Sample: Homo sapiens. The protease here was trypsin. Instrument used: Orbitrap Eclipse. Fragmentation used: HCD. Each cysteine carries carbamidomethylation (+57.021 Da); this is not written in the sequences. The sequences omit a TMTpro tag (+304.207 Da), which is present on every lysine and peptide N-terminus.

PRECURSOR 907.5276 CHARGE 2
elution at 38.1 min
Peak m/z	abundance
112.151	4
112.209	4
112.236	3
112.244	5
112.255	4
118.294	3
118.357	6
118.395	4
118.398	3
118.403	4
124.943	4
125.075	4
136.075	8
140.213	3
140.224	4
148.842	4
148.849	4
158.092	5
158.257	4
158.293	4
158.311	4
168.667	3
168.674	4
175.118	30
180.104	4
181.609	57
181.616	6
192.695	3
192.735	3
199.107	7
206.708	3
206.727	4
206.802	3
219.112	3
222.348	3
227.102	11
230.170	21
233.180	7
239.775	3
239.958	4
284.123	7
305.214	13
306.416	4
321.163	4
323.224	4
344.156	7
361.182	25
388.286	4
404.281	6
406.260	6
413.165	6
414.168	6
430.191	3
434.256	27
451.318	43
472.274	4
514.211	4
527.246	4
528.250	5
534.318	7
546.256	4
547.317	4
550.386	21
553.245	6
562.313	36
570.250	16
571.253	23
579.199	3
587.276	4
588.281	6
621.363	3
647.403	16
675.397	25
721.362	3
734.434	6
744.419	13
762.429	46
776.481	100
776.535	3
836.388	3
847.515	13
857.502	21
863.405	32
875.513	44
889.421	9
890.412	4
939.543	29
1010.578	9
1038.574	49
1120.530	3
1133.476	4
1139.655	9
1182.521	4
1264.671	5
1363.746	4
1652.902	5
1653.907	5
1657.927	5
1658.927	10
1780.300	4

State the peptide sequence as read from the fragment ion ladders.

From precursor m/z 907.5276 and charge 2+, the neutral mass comes to 1813.041 Da.

y ladder, starting at 19.018 for water plus a proton, read from the C-terminus:
y1 451.318: +432.300 = K(+304.21)
y2 550.386: +99.068 = V
y4 776.481: +226.095 = a gap (could be E + P, in either order)
y5 939.543: +163.062 = Y
y7 1139.655: +200.112 = a gap (could be L/I + S, or T + V, in either order)
The whole peptide (MH+) lies 674.39 above the last y ion, matching a gap of unknown composition

Here is the b series, read from the N-terminus and starting from a proton (1.007):
b1 434.256: +433.249 = E with the terminal +304.21
b2 562.313: +128.057 = Q
b3 675.397: +113.084 = L/I
b4 762.429: +87.032 = S
b5 875.513: +113.084 = L/I
b6 1038.574: +163.061 = Y
b8 1264.671: +226.097 = a gap (could be E + P, in either order)
b9 1363.746: +99.075 = V
Step from the final b ion to the whole peptide (MH+ - H2O): 432.29 = K(+304.21)

Partial sequence: EQLSLY<gap 226.097>VK. L stands for leucine or isoleucine, which have the same mass.

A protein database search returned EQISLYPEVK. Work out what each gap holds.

PE weighs 226.095, for the gap of 226.097.
Peptide mass: 1813.048 Da (calculated).

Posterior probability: 99%
Explained peaks:
mz,ion
451.318,y1 +K
550.386,y2 +V
776.481,y4 +PE
939.543,y5 +Y
1139.655,y7 +SL
434.256,b1 +E
562.313,b2 +Q
675.397,b3 +I
762.429,b4 +S
875.513,b5 +L
1038.574,b6 +Y
1264.671,b8 +PE
1363.746,b9 +V
744.419,b4-H2O
857.502,b5-H2O
406.260,a1
534.318,a2
647.403,a3
734.434,a4
847.515,a5
1010.578,a6
199.107,PE-CO internal
227.102,PE internal
136.075,imm(Y)
305.214,whole tag